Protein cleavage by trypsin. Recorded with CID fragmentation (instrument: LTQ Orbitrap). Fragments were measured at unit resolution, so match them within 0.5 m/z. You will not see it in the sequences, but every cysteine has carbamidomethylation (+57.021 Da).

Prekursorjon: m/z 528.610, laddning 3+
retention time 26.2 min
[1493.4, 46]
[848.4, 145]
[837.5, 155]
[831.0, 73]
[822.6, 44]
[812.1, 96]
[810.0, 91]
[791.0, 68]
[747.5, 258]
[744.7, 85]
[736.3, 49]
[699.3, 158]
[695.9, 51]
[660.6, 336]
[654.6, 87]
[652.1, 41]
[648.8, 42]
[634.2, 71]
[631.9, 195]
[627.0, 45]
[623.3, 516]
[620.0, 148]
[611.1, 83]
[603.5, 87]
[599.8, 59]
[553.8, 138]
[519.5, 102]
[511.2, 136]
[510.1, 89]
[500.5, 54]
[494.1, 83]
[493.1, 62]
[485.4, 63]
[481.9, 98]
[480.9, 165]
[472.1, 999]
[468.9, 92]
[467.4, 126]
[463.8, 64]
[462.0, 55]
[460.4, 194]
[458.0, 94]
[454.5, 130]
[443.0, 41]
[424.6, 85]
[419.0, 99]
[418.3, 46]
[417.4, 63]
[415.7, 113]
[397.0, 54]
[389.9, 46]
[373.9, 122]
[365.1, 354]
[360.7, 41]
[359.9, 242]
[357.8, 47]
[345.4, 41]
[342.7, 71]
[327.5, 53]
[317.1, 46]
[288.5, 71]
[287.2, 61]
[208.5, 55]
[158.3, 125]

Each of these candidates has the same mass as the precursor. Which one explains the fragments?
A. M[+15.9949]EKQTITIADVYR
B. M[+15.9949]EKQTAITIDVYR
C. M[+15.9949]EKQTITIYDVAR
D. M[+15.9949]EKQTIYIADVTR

Best fit: C

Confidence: 99%
Fragment assignments:
345.4 y3
359.9 y6-H2O^2
365.1 b6-H2O^2
415.7 b7-H2O^2
419.0 y7^2
424.6 b7^2
460.4 y4
553.8 b9-H2O^2
623.3 y5
634.2 b5
654.6 y11^2
736.3 y6
747.5 b6
837.5 y7
848.4 b7